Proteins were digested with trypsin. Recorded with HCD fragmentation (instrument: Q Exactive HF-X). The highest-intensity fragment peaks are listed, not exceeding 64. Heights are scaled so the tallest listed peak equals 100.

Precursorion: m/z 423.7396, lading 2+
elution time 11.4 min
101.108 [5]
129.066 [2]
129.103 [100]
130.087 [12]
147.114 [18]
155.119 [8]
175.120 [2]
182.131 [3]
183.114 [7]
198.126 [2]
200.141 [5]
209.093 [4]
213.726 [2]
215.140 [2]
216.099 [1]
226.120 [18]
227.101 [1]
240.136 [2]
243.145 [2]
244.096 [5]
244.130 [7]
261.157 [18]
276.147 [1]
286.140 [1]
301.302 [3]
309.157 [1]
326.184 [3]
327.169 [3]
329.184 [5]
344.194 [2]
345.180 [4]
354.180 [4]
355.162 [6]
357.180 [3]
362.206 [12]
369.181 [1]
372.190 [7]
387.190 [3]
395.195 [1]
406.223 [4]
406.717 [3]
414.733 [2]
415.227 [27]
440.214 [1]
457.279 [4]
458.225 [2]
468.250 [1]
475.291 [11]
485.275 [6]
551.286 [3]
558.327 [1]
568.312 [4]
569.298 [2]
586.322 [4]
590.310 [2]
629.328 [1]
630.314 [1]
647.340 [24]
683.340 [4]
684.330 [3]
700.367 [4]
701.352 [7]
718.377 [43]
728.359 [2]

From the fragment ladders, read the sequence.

Charge 2+ and m/z 423.7396 put the neutral mass of the precursor at 845.465 Da.

Reading from the C-terminal end, the y series starts at water plus a proton (19.018):
y1 147.114: +128.096 = K
y2 261.157: +114.043 = N
y3 362.206: +101.049 = T
y4 475.291: +113.085 = L/I
y6 647.340: +172.049 = possibly D + G (order not shown)
y7 718.377: +71.037 = A
The whole peptide (MH+) lies 128.09 above the last y ion, matching K

b-ion ladder, read starting at the N-terminus, from a single proton (1.007):
b2 200.141: +199.134 = possibly A + K (order not shown)
b4 372.190: +172.049 = possibly D + G (order not shown)
b5 485.275: +113.085 = L/I
b6 586.322: +101.047 = T
b7 700.367: +114.045 = N
Difference between MH+ less water and the last b ion: 128.09 = K

Combined: KA<172.049>LTNK. These steps give only the mass of each gap. L = Leu or Ile.

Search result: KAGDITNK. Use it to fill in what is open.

172.049 Da is GD, whose residues add up to 172.048.
The whole peptide comes to 845.461 Da, against 845.465 measured.

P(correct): 0.99
Peak annotations:
mz,ion
101.108,a1
129.066,internal-AG
129.103,y1-H2O
130.087,y1-NH3
147.114,y1
182.131,b2-H2O
183.114,b2-NH3
200.141,b2
215.140,internal-IT
216.099,internal-TN
240.136,b3-NH3
243.145,y2-H2O
244.096,internal-AGD
244.130,y2-NH3
261.157,y2
286.140,internal-GDI
329.184,internal-ITN
344.194,y3-H2O
345.180,y3-NH3
354.180,b4-H2O
355.162,b4-NH3
357.180,internal-AGDI
362.206,y3
372.190,b4
387.190,internal-GDIT
414.733,p-H2O++
415.227,p-NH3++
457.279,y4-H2O
468.250,b5-NH3
475.291,y4
485.275,b5
558.327,a6
568.312,b6-H2O
569.298,b6-NH3
586.322,b6
629.328,y6-H2O
630.314,y6-NH3
647.340,y6
683.340,b7-NH3
700.367,b7
701.352,y7-NH3
718.377,y7